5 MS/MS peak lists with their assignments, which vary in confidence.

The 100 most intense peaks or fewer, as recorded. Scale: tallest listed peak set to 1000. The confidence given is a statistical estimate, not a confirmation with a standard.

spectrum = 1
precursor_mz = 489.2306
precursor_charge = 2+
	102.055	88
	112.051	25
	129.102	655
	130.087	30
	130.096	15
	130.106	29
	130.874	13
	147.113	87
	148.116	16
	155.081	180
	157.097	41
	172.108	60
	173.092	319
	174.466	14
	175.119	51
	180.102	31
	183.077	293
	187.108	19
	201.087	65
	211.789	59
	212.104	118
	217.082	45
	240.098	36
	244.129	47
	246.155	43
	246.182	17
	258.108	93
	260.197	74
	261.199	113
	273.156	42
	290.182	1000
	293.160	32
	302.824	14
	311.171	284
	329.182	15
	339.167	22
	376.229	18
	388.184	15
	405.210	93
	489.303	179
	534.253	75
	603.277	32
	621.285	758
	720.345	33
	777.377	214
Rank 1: EAGVSEDTR(+14.02) - likely
Measured neutral mass: 976.447 Da
Annotated peaks: 102.055 a1; 129.102 GV-CO internal; 130.106 GV-CO internal 13C; 157.097 GV internal; 172.108 y1-NH3; 173.092 a2; 183.077 b2-H2O; 187.108 VS internal; 201.087 b2; 217.082 SE internal; 240.098 b3-H2O; 244.129 GVS internal; 258.108 b3; 273.156 y2-NH3; 290.182 y2; 339.167 b4-H2O; 388.184 y3-NH3; 405.210 y3; 534.253 y4; 603.277 y5-H2O; 621.285 y5; 777.377 y7

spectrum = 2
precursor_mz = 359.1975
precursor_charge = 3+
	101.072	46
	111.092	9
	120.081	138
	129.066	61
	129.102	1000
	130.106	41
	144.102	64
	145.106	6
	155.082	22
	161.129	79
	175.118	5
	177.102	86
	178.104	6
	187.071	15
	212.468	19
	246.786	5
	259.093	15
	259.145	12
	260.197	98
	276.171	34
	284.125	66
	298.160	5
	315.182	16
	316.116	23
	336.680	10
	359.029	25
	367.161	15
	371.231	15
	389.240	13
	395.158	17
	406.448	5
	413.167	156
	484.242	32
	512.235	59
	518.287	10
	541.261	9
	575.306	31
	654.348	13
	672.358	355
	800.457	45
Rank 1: not identified
Measured neutral mass: 1074.571 Da

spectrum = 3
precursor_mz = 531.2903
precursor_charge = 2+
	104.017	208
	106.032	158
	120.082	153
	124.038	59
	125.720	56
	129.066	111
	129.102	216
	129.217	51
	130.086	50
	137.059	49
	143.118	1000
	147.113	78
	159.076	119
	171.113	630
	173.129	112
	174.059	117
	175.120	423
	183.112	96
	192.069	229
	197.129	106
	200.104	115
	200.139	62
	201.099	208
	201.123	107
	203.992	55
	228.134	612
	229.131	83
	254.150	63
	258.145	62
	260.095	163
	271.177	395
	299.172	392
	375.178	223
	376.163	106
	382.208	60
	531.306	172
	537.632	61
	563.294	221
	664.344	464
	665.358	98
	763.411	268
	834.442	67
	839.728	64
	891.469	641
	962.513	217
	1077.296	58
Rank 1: VAGAVTGLW(+31.99)R - very likely
Monoisotopic mass: 1060.5665 Da | Backbone bonds with an ion: 7 of 9 | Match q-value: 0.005 | Measured neutral mass: 1060.566 Da
Annotated peaks: 129.066 AG internal; 143.118 a2; 159.076 TG internal; 171.113 b2; 173.129 VT-CO internal; 175.120 y1; 183.112 VT-H2O internal; 200.104 AGA internal; 200.139 a3; 201.123 VT internal; 228.134 b3; 258.145 VTG internal; 271.177 a4; 299.172 b4; 375.178 y2-H2O; 376.163 y2-NH3; 382.208 y6²⁺; 563.294 y4; 664.344 y5; 763.411 y6; 834.442 y7; 891.469 y8; 962.513 y9

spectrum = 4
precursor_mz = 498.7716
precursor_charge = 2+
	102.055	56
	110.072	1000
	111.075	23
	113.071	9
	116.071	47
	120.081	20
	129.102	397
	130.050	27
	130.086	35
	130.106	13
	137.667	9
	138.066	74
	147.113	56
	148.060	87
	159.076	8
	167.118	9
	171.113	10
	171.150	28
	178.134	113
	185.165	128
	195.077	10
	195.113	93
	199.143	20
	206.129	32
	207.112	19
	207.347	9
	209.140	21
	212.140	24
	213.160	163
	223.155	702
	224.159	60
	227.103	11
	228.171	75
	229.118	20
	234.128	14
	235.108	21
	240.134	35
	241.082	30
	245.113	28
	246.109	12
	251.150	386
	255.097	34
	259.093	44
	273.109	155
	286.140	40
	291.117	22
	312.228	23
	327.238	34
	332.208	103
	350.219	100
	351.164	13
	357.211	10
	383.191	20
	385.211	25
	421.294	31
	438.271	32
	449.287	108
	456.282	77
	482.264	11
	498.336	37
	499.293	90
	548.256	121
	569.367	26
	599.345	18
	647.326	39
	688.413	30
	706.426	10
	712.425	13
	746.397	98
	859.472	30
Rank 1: HIVVKEE(+14.02)E - very likely
Monoisotopic mass: 995.5288 Da | Backbone bonds with an ion: 6 of 7 | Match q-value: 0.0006 | Measured neutral mass: 995.529 Da
Annotated peaks: 102.055 immonium E; 110.072 immonium H; 111.075 immonium H 13C; 130.050 y1-H2O; 148.060 y1; 171.150 VV-CO internal; 185.165 IV-CO internal; 199.143 VV internal; 213.160 IV internal; 223.155 a2; 224.159 a2 13C; 228.171 VK internal; 251.150 b2; 273.109 y2-H2O; 291.117 y2; 312.228 IVV internal; 327.238 VVK internal; 332.208 b3-H2O; 350.219 b3; 357.211 VKE internal; 421.294 a4; 449.287 b4; 456.282 VVKE internal; 548.256 y4; 647.326 y5; 688.413 b6-H2O; 706.426 b6; 746.397 y6; 859.472 y7

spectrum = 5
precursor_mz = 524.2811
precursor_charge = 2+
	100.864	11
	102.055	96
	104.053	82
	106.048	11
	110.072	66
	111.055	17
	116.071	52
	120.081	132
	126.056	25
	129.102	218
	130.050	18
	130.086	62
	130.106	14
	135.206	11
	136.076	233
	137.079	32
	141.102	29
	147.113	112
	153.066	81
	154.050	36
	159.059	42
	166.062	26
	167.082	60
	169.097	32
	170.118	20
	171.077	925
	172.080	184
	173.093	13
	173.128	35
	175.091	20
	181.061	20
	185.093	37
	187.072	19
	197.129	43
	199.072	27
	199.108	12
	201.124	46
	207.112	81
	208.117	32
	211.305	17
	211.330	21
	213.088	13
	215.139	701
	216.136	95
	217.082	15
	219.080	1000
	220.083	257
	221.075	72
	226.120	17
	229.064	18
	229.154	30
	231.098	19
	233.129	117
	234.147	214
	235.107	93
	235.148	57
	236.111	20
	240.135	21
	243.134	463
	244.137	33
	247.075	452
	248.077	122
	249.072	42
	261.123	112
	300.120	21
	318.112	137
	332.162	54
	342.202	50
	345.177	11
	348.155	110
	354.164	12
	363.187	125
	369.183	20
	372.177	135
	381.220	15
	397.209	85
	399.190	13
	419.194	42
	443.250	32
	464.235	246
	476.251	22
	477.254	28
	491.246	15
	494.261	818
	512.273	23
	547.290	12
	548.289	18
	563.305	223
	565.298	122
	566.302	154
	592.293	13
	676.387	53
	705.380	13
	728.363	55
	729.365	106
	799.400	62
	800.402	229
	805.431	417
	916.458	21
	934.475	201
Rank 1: no confident match
Measured neutral mass: 1046.548 Da

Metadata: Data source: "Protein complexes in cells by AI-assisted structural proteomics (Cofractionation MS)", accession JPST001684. The sample was obtained from Bacillus subtilis subsp. subtilis str. 168. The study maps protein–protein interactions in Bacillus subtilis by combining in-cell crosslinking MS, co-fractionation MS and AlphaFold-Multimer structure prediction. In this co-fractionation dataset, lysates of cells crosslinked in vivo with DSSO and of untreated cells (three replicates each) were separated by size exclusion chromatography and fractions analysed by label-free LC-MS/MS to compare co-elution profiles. The digestion used trypsin. Instrument = Q Exactive.